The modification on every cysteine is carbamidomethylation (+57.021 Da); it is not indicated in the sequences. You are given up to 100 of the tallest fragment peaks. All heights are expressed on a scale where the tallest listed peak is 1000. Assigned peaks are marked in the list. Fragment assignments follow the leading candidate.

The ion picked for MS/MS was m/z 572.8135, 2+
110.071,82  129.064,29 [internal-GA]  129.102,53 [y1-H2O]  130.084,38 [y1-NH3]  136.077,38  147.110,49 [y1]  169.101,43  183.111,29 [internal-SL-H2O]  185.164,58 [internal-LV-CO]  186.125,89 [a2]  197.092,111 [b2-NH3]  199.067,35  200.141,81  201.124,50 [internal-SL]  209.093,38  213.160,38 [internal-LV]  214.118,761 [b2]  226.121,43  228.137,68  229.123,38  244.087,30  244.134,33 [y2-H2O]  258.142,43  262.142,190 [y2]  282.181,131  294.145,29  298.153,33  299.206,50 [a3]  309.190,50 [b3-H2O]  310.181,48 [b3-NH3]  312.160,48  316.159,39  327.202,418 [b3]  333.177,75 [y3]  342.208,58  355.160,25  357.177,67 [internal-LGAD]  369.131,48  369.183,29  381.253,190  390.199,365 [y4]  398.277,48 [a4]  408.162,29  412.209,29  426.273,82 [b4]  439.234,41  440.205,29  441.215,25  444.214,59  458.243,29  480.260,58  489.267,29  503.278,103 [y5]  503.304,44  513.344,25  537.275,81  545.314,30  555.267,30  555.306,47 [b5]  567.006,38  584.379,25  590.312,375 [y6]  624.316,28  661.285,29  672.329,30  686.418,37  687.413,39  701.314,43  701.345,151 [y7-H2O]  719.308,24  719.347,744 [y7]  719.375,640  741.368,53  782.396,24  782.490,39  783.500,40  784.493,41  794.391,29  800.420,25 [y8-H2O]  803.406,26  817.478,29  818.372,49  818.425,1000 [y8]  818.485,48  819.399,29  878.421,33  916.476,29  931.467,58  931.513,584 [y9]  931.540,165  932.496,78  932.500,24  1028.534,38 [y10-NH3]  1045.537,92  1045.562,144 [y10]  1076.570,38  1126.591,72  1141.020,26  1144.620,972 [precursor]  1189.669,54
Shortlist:
  VNLVESLGADK [firm]
Modified residues: none | Mass error: -1.0 ppm | Share of listed intensity explained: 65% | Bond coverage: 10 of 10 | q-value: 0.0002 | Order taken from the database: none

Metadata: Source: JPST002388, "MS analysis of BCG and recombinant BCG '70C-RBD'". Sauton medium cultures; culture filtrate and cell lysate separated by SDS-PAGE; 40 and 60 kDa bands excised, reduced, alkylated, in-gel trypsin digestion; nanoLC on TripleTOF 5600+ in data-dependent mode. The proteins underwent trypsin digestion. Instrument | TripleTOF 5600.